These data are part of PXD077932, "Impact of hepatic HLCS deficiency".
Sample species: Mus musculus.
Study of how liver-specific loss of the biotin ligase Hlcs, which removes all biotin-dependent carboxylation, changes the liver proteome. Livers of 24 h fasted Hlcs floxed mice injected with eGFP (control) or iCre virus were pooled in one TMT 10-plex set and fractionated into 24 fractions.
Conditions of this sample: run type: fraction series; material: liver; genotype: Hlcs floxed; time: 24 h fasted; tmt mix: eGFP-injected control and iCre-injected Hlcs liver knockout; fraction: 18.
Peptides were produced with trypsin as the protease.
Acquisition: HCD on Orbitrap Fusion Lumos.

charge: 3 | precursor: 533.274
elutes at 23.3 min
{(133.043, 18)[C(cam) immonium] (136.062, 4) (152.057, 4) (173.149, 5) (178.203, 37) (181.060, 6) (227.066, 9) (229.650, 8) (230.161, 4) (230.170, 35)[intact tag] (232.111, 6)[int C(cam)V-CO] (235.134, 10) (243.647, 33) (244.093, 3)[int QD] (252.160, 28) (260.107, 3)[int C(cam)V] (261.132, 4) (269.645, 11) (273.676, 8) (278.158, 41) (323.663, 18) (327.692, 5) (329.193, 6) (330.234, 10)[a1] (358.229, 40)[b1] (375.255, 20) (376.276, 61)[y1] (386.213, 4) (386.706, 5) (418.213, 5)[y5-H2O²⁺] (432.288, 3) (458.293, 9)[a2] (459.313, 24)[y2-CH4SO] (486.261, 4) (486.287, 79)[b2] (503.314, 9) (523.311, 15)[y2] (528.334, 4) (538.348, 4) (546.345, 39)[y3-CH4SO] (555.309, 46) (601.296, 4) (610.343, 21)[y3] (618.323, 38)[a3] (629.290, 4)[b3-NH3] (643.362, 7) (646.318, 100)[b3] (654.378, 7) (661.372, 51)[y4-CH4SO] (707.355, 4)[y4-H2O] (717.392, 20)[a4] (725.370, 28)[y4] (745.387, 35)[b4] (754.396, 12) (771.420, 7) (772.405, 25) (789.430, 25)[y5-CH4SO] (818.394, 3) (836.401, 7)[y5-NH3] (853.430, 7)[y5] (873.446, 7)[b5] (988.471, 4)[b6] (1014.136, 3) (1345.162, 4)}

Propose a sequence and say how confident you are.
(tmt)-QQC(cam)VQDSM(ox)K(tmt)
P(correct): 99%

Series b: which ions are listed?
b1, b2, b3, b4, b5 and b6.

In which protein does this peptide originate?
E3 ubiquitin/ISG15 ligase TRIM25 (Trim25, Q61510), residues 226 to 234.